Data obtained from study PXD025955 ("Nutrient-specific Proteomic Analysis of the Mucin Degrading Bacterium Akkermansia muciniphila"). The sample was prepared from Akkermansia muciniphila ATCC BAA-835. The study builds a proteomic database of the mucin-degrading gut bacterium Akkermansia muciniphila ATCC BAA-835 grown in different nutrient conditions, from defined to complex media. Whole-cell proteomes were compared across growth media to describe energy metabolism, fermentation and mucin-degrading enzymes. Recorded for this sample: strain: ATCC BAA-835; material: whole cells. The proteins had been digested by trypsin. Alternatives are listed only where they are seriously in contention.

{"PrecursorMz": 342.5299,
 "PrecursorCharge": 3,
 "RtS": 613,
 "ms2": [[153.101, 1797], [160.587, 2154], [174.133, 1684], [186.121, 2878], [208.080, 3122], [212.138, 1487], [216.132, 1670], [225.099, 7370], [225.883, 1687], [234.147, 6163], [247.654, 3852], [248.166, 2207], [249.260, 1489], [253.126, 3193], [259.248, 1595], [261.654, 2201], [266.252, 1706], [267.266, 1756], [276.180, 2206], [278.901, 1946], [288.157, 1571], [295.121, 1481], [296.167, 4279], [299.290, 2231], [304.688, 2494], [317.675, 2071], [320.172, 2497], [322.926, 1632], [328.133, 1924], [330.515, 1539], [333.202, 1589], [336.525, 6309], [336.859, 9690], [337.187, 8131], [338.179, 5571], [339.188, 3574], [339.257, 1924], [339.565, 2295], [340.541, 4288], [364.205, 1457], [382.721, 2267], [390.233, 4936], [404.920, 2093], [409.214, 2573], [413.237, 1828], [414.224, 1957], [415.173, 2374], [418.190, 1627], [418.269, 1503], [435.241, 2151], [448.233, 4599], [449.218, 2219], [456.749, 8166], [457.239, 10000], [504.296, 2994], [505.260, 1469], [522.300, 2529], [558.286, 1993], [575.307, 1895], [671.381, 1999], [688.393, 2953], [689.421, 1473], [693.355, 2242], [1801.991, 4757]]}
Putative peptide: LSHIANGVSK (99%)
Mods: none; Chemical formula: C44H76N14O14; Bonds covered: 8 of 9
Matched peaks: b3-18^2 (160.587), y2-18 (216.132), y2 (234.147), b5^2 (261.654), y6^2 (288.157), b3-18 (320.172), prec-18^3 (336.525), prec-17^3 (336.859), b3 (338.179), y4 (390.233), int(SHIA) (409.214), y8^2 (413.237), y9-17^2 (448.233), y9^2 (456.749), b5-18 (504.296), b5 (522.300), y6-17 (558.286), y6 (575.307), y7-17 (671.381), y7 (688.393), b7 (693.355)